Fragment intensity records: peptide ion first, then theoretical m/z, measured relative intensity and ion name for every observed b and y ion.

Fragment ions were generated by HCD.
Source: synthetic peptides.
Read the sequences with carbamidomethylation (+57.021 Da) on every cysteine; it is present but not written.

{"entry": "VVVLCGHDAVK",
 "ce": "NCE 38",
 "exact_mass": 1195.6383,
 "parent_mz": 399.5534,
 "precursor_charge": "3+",
 "ions": [[147.113, 64, "y1"], [199.144, 100, "b2"], [246.181, 14, "y2"], [285.156, 7, "y5(2+)"], [298.213, 2, "b3"], [313.666, 1, "y6(2+)"], [317.218, 29, "y3"], [393.682, 33, "y7(2+)"], [432.245, 45, "y4"], [450.224, 9, "y8(2+)"], [569.304, 30, "y5"], [626.326, 61, "y6"], [786.356, 78, "y7"], [899.440, 28, "y8"], [998.509, 1, "y9"]]}

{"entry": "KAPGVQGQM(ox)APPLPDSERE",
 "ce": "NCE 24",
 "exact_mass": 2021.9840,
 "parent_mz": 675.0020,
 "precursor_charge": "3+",
 "ions": [[200.139, 4, "b2"], [366.662, 8, "y6(2+)"], [383.714, 2, "b8(2+)"], [453.282, 3, "b5"], [457.232, 16, "b9(2+)"], [471.730, 1, "y8(2+)"], [492.750, 18, "b10(2+)"], [520.256, 100, "y9(2+)"], [541.277, 11, "b11(2+)"], [555.775, 2, "y10(2+)"], [581.341, 2, "b6"], [589.803, 3, "b12(2+)"], [646.345, 9, "b13(2+)"], [732.316, 28, "y6"], [766.421, 4, "b8"], [785.862, 1, "y14(2+)"], [845.400, 2, "y7"], [912.433, 6, "y17(2+)"], [913.456, 4, "b9"], [942.453, 18, "y8"], [984.493, 27, "b10"], [1039.505, 27, "y9"], [1110.543, 2, "y10"], [1291.683, 2, "b13"]]}

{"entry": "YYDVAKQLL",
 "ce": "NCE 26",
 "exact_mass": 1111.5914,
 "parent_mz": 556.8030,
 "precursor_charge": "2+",
 "ions": [[132.102, 23, "y1"], [245.186, 13, "y2"], [327.134, 41, "b2"], [373.245, 6, "y3"], [434.714, 10, "b7(2+)"], [442.161, 52, "b3"], [475.271, 2, "y8(2+)"], [491.256, 4, "b8(2+)"], [501.340, 19, "y4"], [541.229, 7, "b4"], [572.377, 44, "y5"], [612.266, 8, "b5"], [671.445, 22, "y6"], [740.361, 9, "b6"], [786.472, 100, "y7"], [868.420, 33, "b7"], [949.535, 18, "y8"], [981.504, 16, "b8"]]}

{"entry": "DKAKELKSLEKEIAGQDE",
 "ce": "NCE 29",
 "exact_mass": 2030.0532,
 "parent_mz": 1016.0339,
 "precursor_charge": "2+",
 "ions": [[244.129, 14, "b2"], [263.087, 10, "y2"], [315.166, 24, "b3"], [391.146, 10, "y3"], [443.261, 14, "b4"], [448.167, 14, "y4"], [519.205, 33, "y5"], [572.304, 24, "b5"], [632.289, 14, "y6"], [685.388, 48, "b6"], [700.393, 19, "b12(2+)"], [756.935, 24, "b13(2+)"], [792.454, 57, "b14(2+)"], [813.483, 33, "b7"], [820.965, 19, "b15(2+)"], [858.954, 19, "y15(2+)"], [884.994, 62, "b16(2+)"], [889.426, 19, "y8"], [894.473, 24, "y16(2+)"], [900.515, 14, "b8"], [942.507, 100, "b17(2+)"], [958.520, 38, "y17(2+)"], [1013.599, 14, "b9"], [1018.469, 19, "y9"], [1131.553, 14, "y10"], [1142.642, 19, "b10"], [1218.585, 29, "y11"], [1270.737, 10, "b11"], [1346.680, 10, "y12"], [1399.779, 10, "b12"], [1512.863, 10, "b13"]]}

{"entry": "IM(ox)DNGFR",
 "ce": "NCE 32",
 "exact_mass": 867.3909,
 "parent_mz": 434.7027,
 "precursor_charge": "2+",
 "ions": [[175.119, 19, "y1"], [261.127, 7, "b2"], [322.187, 7, "y2"], [378.161, 4, "y6(2+)"], [379.209, 44, "y3"], [493.252, 61, "y4"], [608.279, 100, "y5"], [755.314, 50, "y6"]]}

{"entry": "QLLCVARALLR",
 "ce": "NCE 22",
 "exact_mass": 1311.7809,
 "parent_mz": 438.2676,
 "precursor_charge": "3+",
 "ions": [[175.119, 1, "y1"], [242.150, 5, "b2"], [288.203, 2, "y2"], [314.716, 4, "y5(2+)"], [350.235, 24, "y6(2+)"], [355.234, 4, "b3"], [399.769, 45, "y7(2+)"], [472.324, 3, "y4"], [479.784, 100, "y8(2+)"], [536.326, 77, "y9(2+)"], [592.868, 9, "y10(2+)"]]}

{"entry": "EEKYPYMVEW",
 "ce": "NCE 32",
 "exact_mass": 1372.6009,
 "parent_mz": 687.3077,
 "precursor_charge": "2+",
 "ions": [[205.097, 100, "y1"], [259.092, 5, "b2"], [334.140, 20, "y2"], [387.187, 7, "b3"], [433.208, 5, "y3"], [550.251, 31, "b4"], [647.304, 5, "b5"], [810.367, 17, "b6"], [824.365, 5, "y6"], [941.407, 24, "b7"], [1040.476, 12, "b8"], [1169.518, 8, "b9"]]}

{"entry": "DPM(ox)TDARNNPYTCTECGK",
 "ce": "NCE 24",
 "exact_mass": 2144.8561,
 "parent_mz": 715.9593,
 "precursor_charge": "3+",
 "ions": [[147.113, 12, "y1"], [360.122, 10, "b3"], [364.165, 15, "y3"], [428.170, 12, "y7(2+)"], [461.170, 12, "b4"], [493.208, 12, "y4"], [516.214, 41, "b9(2+)"], [558.228, 59, "y9(2+)"], [564.741, 20, "b10(2+)"], [594.255, 20, "y5"], [646.272, 32, "b11(2+)"], [672.271, 17, "y11(2+)"], [696.796, 20, "b12(2+)"], [750.322, 12, "y12(2+)"], [754.286, 41, "y6"], [785.840, 71, "y13(2+)"], [843.354, 59, "y14(2+)"], [855.333, 90, "y7"], [893.878, 100, "y15(2+)"], [967.396, 39, "y16(2+)"], [1018.397, 22, "y8"], [1031.421, 22, "b9"], [1115.450, 27, "y9"]]}

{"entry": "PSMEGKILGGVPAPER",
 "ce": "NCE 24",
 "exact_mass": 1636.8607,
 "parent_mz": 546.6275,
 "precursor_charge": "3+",
 "ions": [[175.119, 3, "y1"], [185.092, 8, "b2"], [285.156, 57, "y5(2+)"], [316.133, 3, "b3"], [334.690, 1, "y6(2+)"], [372.191, 3, "b7(2+)"], [401.214, 8, "y3"], [428.733, 5, "b8(2+)"], [445.175, 4, "b4"], [448.253, 1, "y9(2+)"], [457.244, 3, "b9(2+)"], [472.251, 5, "y4"], [485.755, 5, "b10(2+)"], [535.289, 58, "b11(2+)"], [569.304, 100, "y5"], [583.816, 1, "b12(2+)"], [597.354, 6, "y12(2+)"], [630.292, 5, "b6"], [661.875, 5, "y13(2+)"], [668.373, 4, "y6"], [725.394, 6, "y7"], [727.395, 27, "y14(2+)"], [732.382, 4, "b15(2+)"], [743.376, 5, "b7"], [770.911, 23, "y15(2+)"], [782.416, 13, "y8"], [856.460, 1, "b8"], [895.500, 5, "y9"], [970.503, 5, "b10"], [1069.571, 22, "b11"]]}

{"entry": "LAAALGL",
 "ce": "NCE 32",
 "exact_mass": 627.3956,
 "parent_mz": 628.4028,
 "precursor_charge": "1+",
 "ions": [[132.102, 3, "y1"], [185.128, 35, "b2"], [189.123, 11, "y2"], [256.166, 93, "b3"], [302.207, 15, "y3"], [327.203, 100, "b4"], [373.245, 4, "y4"], [440.287, 14, "b5"], [444.282, 3, "y5"], [497.308, 5, "b6"]]}

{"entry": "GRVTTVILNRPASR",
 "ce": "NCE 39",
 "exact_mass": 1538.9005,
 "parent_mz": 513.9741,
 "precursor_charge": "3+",
 "ions": [[175.119, 45, "y1"], [214.130, 14, "b2"], [215.624, 5, "y4(2+)"], [262.151, 5, "y2"], [333.188, 5, "y3"], [350.696, 5, "y6(2+)"], [407.238, 5, "y7(2+)"], [414.246, 2, "b4"], [430.241, 60, "y4"], [463.780, 10, "y8(2+)"], [513.314, 21, "y9(2+)"], [515.294, 26, "b5"], [555.841, 10, "b10(2+)"], [563.838, 21, "y10(2+)"], [614.362, 100, "b6"], [639.886, 2, "b12(2+)"], [663.896, 40, "y12(2+)"], [727.446, 29, "b7"], [840.530, 5, "b8"]]}

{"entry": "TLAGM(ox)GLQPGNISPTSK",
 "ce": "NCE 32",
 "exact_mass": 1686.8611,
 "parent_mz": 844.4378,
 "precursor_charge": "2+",
 "ions": [[147.113, 4, "y1"], [215.139, 20, "b2"], [234.145, 10, "y2"], [286.176, 4, "b3"], [335.193, 4, "y3"], [343.198, 5, "b4"], [432.245, 49, "y4"], [450.743, 1, "y9(2+)"], [490.233, 2, "b5"], [519.277, 35, "y5"], [547.254, 4, "b6"], [632.361, 10, "y6"], [660.339, 4, "b7"], [737.372, 2, "y15(2+)"], [746.404, 3, "y7"], [788.397, 6, "b8"], [803.426, 7, "y8"], [900.479, 100, "y9"], [1028.537, 9, "y10"], [1141.621, 2, "y11"], [1198.643, 12, "y12"], [1345.678, 1, "y13"], [1402.699, 2, "y14"], [1473.737, 2, "y15"]]}